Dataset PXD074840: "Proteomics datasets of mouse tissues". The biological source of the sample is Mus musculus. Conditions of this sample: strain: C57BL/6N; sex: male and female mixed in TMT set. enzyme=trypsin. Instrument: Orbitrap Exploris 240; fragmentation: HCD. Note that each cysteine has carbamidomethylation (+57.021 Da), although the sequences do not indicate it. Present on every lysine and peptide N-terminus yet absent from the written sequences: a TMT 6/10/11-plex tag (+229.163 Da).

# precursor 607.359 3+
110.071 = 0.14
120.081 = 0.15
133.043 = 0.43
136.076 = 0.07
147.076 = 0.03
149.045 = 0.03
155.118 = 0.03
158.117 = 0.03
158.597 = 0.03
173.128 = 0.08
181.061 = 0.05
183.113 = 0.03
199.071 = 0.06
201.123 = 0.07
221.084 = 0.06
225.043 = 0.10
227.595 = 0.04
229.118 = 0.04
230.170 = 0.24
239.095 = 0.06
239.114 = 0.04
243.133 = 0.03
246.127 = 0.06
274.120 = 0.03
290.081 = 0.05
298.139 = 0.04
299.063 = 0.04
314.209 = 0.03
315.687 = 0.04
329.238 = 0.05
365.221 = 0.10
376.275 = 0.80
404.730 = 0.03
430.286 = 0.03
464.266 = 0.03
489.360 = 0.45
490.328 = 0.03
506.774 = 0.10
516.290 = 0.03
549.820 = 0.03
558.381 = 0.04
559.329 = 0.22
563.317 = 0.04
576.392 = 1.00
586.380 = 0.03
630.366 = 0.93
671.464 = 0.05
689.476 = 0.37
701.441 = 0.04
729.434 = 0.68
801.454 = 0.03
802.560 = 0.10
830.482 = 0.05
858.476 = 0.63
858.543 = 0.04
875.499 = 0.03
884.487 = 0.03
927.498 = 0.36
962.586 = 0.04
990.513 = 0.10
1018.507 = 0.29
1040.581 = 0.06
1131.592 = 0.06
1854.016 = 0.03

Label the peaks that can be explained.
376.275 → y_1
489.360 → y_2
576.392 → y_3
689.476 → y_4
802.560 → y_5
962.586 → y_6
464.266 → y_10^3+
329.238 → b_1
430.286 → b_2
559.329 → b_3
630.366 → b_4
729.434 → b_5
858.476 → b_6
1018.507 → b_7
1131.592 → b_8
558.381 → y_3-H2O
671.464 → y_4-H2O
701.441 → a_5
830.482 → a_6
990.513 → a_7
173.128 → LS-CO internal
183.113 → LS-H2O internal
201.123 → LS internal
229.118 → VE internal
246.127 → CL-CO internal
274.120 → CL internal
290.081 → EC internal
314.209 → LLS internal
133.043 → immonium C(cam)
230.170 → intact tag

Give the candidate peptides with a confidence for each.
VTEAVECLLSLK
Assignment confidence: near certain